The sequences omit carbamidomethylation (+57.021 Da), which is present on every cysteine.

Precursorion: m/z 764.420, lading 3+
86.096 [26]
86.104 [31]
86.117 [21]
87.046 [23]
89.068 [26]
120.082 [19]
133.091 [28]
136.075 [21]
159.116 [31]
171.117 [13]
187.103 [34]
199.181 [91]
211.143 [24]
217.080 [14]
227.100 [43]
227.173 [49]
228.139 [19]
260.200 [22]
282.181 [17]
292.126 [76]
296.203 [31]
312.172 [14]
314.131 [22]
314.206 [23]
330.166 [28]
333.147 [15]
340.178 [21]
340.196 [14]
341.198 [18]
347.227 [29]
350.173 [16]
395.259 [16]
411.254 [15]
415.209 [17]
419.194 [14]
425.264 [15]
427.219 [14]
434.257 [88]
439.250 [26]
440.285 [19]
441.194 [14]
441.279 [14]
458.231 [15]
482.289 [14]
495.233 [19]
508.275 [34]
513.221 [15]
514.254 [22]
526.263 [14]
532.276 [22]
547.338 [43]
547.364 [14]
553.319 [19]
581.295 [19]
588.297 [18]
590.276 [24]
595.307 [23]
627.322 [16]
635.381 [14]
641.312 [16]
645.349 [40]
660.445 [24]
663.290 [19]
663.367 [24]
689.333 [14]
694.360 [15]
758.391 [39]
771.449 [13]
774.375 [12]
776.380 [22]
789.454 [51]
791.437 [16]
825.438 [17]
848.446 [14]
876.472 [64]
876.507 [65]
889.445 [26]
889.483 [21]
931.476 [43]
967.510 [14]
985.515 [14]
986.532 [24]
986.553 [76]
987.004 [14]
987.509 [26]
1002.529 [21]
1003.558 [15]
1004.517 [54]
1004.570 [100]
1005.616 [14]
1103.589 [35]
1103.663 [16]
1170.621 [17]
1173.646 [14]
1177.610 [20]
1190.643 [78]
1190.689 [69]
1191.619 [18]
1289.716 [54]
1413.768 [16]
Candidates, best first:
* LLSVYSPELVSVQSELLSSLK (99%)
Mods: none | Theoretical neutral mass: 2290.2672 Da | Intensity explained: 42% | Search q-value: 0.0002 | Order not fixed by the main ion series: V4-S6, P7-E8, S11-V12, E15-L16, L20-K21
Fragment annotation: y2 = 260.20, y3 = 347.23, y4 = 434.26, y5 = 547.34, y7 = 789.45, y8 = 876.51, y9 = 1004.57, y11 = 1190.64, y12 = 1289.72, b2 = 227.17, b3 = 314.21, b6 = 663.37, b8 = 889.48, b9 = 1002.53, y7-H2O = 771.45, y9-H2O = 986.55, y11-NH3 = 1173.65, y17-NH3++ = 931.48, b3-H2O = 296.20, b4-H2O = 395.26, b6-H2O = 645.35, b11-H2O = 1170.62, a2 = 199.18, SPE internal = 314.13, SEL internal = 330.17, SPEL internal = 427.22, PELV internal = 439.25, imm(L/I) = 86.10, imm(Y) = 136.08

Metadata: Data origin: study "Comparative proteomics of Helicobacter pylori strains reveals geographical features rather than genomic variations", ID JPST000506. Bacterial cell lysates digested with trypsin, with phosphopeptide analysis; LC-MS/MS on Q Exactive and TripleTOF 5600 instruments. Sample conditions: organism: Helicobacter pylori. Enzyme: trypsin.